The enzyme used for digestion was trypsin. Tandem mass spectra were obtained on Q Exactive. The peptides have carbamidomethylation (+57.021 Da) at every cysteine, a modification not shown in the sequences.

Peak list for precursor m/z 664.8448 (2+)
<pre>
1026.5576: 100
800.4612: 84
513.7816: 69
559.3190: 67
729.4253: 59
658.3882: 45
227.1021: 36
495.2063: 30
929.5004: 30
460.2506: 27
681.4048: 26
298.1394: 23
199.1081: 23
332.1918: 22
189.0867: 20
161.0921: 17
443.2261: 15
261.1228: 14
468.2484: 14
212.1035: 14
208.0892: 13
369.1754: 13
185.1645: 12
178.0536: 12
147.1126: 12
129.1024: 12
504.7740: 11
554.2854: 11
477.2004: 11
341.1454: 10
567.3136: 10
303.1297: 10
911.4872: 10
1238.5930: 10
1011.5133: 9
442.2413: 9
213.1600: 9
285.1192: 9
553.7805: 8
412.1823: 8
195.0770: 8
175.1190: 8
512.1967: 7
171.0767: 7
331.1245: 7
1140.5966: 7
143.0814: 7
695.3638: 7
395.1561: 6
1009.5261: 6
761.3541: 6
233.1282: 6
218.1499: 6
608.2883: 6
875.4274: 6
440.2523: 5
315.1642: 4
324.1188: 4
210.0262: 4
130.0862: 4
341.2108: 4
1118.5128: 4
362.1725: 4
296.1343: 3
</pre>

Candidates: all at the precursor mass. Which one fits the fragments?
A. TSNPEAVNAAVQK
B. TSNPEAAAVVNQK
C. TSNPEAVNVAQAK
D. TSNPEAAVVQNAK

TSNPEAAVVQNAK, option D. Compare the matched b and y ions: 9 for A, 10 for B, 10 for C and 14 for D.

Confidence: 99%
Ion assignments:
| m/z | ion |
|---|---|
| 1026.5576 | y10 |
| 800.4612 | y8 |
| 513.7816 | y10^2 |
| 559.3190 | y5 |
| 729.4253 | y7 |
| 658.3882 | y6 |
| 227.1021 | int. PE |
| 929.5004 | y9 |
| 460.2506 | y4 |
| 298.1394 | int. PEA |
| 199.1081 | int. PE-CO |
| 332.1918 | y3 |
| 189.0867 | b2 |
| 161.0921 | a2 |
| 443.2261 | y4-NH3 |
| 468.2484 | int. PEAAV |
| 212.1035 | int. NP |
| 369.1754 | int. PEAA |
| 147.1126 | y1 |
| 129.1024 | y1-H2O |
| 504.7740 | y10-H2O^2 |
| 341.1454 | int. NPE |
| 567.3136 | int. PEAAVV |
| 303.1297 | b3 |
| 911.4872 | y9-H2O |
| 442.2413 | y4-H2O |
| 285.1192 | b3-H2O |
| 412.1823 | int. NPEA |
| 512.1967 | b5-NH3 |
| 171.0767 | b2-H2O |
| 1140.5966 | y11 |
| 143.0814 | int. AA |
| 1009.5261 | y10-NH3 |
| 218.1499 | y2 |
| 315.1642 | y3-NH3 |
| 130.0862 | y1-NH3 |